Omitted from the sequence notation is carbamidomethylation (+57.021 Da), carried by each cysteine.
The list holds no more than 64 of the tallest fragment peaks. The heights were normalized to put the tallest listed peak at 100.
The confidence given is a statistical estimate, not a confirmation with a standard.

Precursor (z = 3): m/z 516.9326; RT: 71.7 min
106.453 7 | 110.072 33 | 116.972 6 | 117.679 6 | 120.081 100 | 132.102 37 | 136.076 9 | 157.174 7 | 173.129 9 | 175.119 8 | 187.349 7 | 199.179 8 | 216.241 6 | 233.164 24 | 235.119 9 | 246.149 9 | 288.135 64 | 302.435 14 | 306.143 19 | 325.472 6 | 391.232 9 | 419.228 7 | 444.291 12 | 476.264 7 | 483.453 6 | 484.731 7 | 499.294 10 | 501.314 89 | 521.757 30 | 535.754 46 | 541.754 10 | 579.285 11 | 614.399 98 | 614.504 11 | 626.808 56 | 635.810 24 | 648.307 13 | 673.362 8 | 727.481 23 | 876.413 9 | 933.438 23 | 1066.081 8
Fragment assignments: 120.081 (imm(F)); 626.808 (b13-H2O^2); 535.754 (b11^2); 132.102 (y1); 110.072 (imm(H)); 635.810 (b13^2); 933.438 (b10); 648.307 (b7); 876.413 (b9); 673.362 (y6); 476.264 (b5)
Candidates, best first:
* LGPHAGDVEGHLSFL | 0.99
Chemical formula: C70H105N19O21
Precursor mass error: +1.8 ppm
Share of listed intensity explained: 39%
Bond coverage: 7 of 14
From protein: Apolipoprotein A-IV (APOA4, P06727)
Measured neutral mass: 1547.776 Da
Peptide ends: one end was not made by the enzyme

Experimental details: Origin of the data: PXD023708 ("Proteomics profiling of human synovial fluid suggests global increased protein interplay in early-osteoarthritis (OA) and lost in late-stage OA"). Organism: Homo sapiens. Hyaluronidase treatment, MARS Hu7 depletion, reduction/alkylation, ethanol precipitation, trypsin digestion, 30 kDa filter and C18 cleanup, iRT spike-in; EASY-nLC 1000 nano C18 125 min gradient on Q Exactive HF-X, DIA and DDA. The digesting enzyme was trypsin. Which instrument and fragmentation? Q Exactive HF-X and HCD.